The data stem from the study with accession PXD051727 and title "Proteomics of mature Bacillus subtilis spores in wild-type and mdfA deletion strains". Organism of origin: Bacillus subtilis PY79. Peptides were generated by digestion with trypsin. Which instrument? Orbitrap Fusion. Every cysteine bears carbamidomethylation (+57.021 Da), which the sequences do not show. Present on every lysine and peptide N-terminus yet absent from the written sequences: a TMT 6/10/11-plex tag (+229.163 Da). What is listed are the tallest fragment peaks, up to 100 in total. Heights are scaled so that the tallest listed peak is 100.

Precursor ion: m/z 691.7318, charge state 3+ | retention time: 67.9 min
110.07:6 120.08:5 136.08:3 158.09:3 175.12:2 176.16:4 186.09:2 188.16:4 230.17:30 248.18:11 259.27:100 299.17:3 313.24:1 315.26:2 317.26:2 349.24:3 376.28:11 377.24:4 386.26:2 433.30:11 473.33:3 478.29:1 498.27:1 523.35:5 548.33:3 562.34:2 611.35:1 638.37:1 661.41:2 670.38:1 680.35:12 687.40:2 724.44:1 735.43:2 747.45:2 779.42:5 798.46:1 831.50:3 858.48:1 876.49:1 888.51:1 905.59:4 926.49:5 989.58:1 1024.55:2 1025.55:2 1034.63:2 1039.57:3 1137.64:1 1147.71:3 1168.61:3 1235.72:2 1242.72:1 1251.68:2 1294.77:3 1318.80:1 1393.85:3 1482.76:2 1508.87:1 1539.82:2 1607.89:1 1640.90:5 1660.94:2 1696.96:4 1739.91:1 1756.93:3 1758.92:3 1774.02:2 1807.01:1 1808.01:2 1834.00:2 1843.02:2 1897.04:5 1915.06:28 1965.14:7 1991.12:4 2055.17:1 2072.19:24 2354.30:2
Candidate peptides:
#1 FTSDVFLEKDGK	99%
Modified residues: only the fixed ones
Formula: C87[13C]12H156N17[15N]3O27
Precursor error: -1.3 ppm
Matched intensity: 30%
Bond coverage: 11 of 11
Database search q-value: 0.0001
Measured neutral mass: 2072.174 Da
Labelled peaks:
120.08  immonium F
230.17  tag ion
349.24  a1
376.28  y1
377.24  b1
433.30  y2
478.29  b2
548.33  y3
680.35  b4
779.42  b5
798.46  y10(2+)
905.59  y4
926.49  b6
1034.63  y5
1039.57  b7
1147.71  y6
1168.61  b8
1294.77  y7
1393.85  y8
1508.87  y9
1640.90  b10
1696.96  y11